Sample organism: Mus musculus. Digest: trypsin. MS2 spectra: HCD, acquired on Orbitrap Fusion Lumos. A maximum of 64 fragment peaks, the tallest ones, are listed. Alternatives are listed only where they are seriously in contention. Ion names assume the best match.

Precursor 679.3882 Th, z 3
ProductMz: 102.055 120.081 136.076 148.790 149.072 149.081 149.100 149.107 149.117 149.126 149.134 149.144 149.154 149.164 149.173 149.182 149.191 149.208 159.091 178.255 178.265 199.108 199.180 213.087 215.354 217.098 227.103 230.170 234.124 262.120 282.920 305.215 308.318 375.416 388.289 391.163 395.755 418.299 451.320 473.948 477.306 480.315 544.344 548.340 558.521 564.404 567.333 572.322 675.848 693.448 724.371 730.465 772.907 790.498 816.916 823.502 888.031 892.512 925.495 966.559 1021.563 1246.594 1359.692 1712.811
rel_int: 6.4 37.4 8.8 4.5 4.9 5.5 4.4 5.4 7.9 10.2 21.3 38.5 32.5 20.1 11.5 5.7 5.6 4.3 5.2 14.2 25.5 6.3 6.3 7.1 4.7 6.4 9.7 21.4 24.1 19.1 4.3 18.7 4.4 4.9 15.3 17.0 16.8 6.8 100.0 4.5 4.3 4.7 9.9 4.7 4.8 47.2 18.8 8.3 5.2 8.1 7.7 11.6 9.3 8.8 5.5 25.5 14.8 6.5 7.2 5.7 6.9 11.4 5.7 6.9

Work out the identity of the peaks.
y1 at 451.320, y2 at 564.404, y10++ at 730.465, y11++ at 823.502, y12++ at 888.031, b2 at 262.120, b3 at 391.163, b10 at 1246.594, b11 at 1359.692, a2 at 234.124, E immonium at 102.055, F immonium at 120.081, W immonium at 159.091, cleaved tag at 305.215

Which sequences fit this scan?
{"NFEWVADRVELLLK(+304.21)": "high, 99%"}

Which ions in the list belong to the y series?
y1, y2, y10, y11 and y12.